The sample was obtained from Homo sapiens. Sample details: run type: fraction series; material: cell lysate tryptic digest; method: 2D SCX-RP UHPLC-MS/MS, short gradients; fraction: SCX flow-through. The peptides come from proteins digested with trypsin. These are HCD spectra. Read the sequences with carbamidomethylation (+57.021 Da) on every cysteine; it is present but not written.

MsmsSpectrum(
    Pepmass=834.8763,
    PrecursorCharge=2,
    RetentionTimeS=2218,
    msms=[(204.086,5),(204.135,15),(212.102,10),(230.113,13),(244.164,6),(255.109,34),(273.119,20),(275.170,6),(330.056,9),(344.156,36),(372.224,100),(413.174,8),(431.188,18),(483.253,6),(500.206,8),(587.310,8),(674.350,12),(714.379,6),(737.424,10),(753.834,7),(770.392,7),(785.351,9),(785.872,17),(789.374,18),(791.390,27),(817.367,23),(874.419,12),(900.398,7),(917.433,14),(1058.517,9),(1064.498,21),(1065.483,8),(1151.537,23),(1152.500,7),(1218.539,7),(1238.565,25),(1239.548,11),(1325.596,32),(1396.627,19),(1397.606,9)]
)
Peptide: [Carbamyl]-TQASSSFQDSSQPAGK
Assignment confidence: confident
Close rivals: none close
Formula: C67H105N21O29; Monoisotopic mass: 1667.7387 Da; Mass error: -0.4 ppm; Protein match: 28S rRNA (cytosine(4447)-C(5))-methyltransferase (NOP2, P46087); Organism: Homo sapiens; Neutral mass: 1667.738 Da; Residues the ladder does not order: T1-Q2, S11-Q12, G15-K16
What each peak is: 204.135 y2, 255.109 b2-H2O, 273.119 b2, 275.170 y3, 344.156 b3, 372.224 y4, 413.174 b4-H2O, 431.188 b4, 483.253 y5-NH3, 500.206 b5-H2O, 587.310 y6, 674.350 y7, 789.374 y8, 900.398 y9-NH3, 917.433 y9, 1064.498 y10, 1151.537 y11, 1238.565 y12, 1325.596 y13, 1396.627 y14